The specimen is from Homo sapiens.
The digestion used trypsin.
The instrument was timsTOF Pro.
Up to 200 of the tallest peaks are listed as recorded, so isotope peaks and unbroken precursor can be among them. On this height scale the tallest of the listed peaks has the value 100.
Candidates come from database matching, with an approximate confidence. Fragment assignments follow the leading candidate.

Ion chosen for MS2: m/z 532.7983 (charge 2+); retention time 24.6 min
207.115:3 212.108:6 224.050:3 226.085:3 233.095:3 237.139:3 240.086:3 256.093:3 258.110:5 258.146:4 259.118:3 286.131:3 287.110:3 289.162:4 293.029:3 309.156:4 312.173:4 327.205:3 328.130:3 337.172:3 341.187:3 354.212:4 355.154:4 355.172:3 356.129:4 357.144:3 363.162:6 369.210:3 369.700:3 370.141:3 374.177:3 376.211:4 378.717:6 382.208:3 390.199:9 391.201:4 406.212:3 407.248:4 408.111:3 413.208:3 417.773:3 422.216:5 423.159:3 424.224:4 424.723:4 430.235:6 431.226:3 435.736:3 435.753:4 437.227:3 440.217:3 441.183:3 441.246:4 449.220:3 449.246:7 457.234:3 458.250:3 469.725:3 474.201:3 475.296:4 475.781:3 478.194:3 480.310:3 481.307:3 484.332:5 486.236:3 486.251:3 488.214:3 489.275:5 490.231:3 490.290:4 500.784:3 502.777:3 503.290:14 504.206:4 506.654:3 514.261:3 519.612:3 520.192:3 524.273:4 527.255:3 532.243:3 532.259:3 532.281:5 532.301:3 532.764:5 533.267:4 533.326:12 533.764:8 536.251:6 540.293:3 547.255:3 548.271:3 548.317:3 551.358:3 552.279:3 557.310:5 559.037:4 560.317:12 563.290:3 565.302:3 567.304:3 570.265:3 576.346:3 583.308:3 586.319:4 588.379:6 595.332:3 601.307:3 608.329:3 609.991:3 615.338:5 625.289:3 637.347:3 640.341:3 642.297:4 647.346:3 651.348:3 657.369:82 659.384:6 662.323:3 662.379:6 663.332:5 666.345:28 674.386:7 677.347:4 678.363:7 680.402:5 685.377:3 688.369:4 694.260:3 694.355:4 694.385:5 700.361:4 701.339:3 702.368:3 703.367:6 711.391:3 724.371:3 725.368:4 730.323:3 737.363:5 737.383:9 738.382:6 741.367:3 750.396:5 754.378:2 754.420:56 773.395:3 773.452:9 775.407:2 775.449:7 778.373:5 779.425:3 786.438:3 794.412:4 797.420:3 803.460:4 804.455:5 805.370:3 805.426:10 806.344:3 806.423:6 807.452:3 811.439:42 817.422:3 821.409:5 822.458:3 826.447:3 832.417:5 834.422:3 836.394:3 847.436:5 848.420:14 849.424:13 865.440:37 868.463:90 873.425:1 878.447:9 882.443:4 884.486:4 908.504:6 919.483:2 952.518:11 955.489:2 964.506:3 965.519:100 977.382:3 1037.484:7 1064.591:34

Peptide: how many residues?
11 residues long.

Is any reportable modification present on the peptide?
Modifications to report: none.

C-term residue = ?
R (arginine).

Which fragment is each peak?
* 489.275 = y4
* 560.317 = y5
* 657.369 = y6
* 754.420 = y7
* 811.439 = y8
* 868.463 = y9
* 965.519 = y10
* 640.341 = y6-17
* 737.383 = y7-17
* 794.412 = y8-17
* 524.273 = precursor-17^2
* 1064.591 = precursor
* 309.156 = PGGP internal
* 738.382 = y7-17+i

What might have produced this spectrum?
VPGGPPASNLR
ID confidence: confident, 99%
Next best: n/a